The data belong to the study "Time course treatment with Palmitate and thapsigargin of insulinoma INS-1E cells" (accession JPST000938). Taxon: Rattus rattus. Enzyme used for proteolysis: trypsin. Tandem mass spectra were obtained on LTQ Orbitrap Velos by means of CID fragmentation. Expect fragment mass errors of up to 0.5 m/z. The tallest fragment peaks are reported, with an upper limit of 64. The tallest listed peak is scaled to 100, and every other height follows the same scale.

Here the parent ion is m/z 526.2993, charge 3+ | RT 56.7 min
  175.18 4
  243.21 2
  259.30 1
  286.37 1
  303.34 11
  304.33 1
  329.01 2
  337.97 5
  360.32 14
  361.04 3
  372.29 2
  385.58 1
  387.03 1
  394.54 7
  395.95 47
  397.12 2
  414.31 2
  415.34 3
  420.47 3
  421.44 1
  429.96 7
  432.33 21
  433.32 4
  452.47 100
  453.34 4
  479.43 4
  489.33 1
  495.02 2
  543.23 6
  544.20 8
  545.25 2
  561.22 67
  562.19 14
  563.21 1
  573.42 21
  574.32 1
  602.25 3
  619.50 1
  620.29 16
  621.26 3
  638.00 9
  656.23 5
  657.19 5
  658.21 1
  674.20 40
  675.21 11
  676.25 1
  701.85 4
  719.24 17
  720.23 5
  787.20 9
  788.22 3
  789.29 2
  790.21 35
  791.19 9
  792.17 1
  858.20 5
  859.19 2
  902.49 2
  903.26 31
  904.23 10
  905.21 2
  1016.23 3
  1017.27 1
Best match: [+304.2054]-DSLVALLEEQR (0.99)
Monoisotopic mass: 1575.8775 Da; Precursor mass error: -0.9 ppm; Explained intensity: 84%; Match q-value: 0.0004; Stretches of unproven order: D1-L3
Explained peaks: 432.33 y3; 561.22 y4; 674.20 y5; 787.20 y6; 858.20 y7; 479.43 y8++; 620.29 b3; 719.24 b4; 360.32 b4++; 790.21 b5; 395.95 b5++; 903.26 b6; 452.47 b6++; 573.42 b8++; 638.00 b9++; 701.85 b10++; 543.23 y4-H2O; 656.23 y5-H2O; 657.19 y5-NH3; 602.25 b3-H2O; 433.32 y3 M+1; 562.19 y4 M+1; 621.26 b3 M+1; 658.21 y5-NH3 M+1; 675.21 y5 M+1; 720.23 b4 M+1; 788.22 y6 M+1; 791.19 b5 M+1; 859.19 y7 M+1; 904.23 b6 M+1